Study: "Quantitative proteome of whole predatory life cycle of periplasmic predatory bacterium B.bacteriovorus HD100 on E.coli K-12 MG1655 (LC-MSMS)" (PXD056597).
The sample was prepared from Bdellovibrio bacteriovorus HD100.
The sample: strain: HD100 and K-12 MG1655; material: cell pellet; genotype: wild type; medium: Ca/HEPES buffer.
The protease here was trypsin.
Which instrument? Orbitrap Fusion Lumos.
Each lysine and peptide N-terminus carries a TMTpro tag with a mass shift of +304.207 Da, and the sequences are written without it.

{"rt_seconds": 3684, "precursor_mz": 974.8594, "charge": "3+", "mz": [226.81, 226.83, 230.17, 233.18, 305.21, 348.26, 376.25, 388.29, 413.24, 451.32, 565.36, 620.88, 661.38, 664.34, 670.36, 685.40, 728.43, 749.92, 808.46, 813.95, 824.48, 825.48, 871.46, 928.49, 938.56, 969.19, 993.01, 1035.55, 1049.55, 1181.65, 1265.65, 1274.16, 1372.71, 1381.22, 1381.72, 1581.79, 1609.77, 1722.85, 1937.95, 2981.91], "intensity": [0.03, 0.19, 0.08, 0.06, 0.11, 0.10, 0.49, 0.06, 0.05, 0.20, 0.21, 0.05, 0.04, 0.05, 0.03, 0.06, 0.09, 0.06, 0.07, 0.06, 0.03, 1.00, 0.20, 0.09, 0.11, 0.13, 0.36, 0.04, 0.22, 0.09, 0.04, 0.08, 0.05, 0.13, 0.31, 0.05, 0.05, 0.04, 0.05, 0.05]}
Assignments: 305.21: whole tag | 348.26: a1 | 376.25: b1 | 413.24: y4++ | 451.32: y1 | 565.36: y2 | 620.88: b6++ | 661.38: b4 | 685.40: b7++ | 728.43: y3 | 749.92: b8++ | 808.46: b5 | 813.95: b9++ | 825.48: y4 | 871.46: b10++ | 928.49: b11++ | 938.56: y5 | 969.19: p-NH3+++ | 993.01: b12++ | 1049.55: b13++ | 1181.65: y7 | 1265.65: y16-NH3++ | 1274.16: y16++
Peptide call: APTSFKEEQDNELPYNK [high]
Mods: only the fixed ones
Calculated monoisotopic mass: 2921.5592 Da
Mass error: -1.0 ppm
Matched intensity: 75%
Protein: S1/P1 Nuclease (Bd0441, Q6MQM4)
Organism: Bdellovibrio bacteriovorus
Order not fixed by the main ion series: P2-S4